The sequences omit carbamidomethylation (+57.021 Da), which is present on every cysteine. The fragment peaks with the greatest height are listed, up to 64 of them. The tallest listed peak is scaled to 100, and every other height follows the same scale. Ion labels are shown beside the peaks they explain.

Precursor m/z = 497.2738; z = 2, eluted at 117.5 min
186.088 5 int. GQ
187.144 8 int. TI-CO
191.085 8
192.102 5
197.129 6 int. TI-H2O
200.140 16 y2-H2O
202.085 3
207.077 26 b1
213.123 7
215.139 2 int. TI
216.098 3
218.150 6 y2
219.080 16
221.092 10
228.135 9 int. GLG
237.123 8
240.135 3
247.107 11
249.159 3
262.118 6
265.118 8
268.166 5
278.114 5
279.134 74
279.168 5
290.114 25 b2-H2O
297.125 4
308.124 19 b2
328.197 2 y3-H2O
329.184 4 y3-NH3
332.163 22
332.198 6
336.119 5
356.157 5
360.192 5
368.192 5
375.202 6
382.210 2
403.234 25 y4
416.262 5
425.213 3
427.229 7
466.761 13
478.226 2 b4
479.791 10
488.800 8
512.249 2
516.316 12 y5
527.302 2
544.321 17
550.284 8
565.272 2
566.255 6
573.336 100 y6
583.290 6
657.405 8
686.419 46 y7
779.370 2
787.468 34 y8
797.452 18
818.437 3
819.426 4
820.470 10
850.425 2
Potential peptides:
- (carb)-YTIGLGQAK, probability 0.99
Modifications: carbamylation on the N-terminus
Error: +4.0 ppm
Intensity explained: 48%
Cleavages seen: 6 of 8
Source protein: Hydroxymethylglutaryl-CoA synthase, cytoplasmic (HMGCS1, Q01581)
Position in protein: 47-55
Organism: Homo sapiens
Measured neutral mass: 992.533 Da
Order not fixed by the main ion series: G6-Q7, A8-K9

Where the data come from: Organism(s): Homo sapiens. Digestion protease: trypsin. Peptide fragmentation: HCD.